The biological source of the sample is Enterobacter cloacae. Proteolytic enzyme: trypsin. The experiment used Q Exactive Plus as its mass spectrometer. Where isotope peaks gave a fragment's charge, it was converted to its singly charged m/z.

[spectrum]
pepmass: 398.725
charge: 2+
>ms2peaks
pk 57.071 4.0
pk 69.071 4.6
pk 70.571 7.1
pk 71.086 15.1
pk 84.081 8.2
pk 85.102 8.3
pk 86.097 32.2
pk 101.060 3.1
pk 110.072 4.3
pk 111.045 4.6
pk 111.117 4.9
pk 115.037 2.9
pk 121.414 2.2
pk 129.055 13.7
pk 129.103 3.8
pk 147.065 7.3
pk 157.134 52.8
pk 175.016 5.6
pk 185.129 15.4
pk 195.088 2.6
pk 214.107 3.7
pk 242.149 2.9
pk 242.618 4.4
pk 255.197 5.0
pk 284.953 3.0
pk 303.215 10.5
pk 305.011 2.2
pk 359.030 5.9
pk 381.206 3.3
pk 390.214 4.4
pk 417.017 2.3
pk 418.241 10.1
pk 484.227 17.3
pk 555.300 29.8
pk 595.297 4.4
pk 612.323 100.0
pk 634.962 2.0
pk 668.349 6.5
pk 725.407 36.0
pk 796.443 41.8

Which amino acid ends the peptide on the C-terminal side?
Residue: lysine (K).

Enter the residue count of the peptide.
Its length is 7 residues.

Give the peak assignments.
K-17 immonium 84.08; L/I immonium 86.10; H immonium 110.07; y1-18 129.10; a2 157.13; b2 185.13; internal-GH 195.09; b3 242.15; y2 303.22; p-17^2+ 390.21; y3 418.24; y4 555.30; y5-17 595.30; y5 612.32; y6 725.41; p 796.44

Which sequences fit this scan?
ALGHDRK
Confidence: almost certain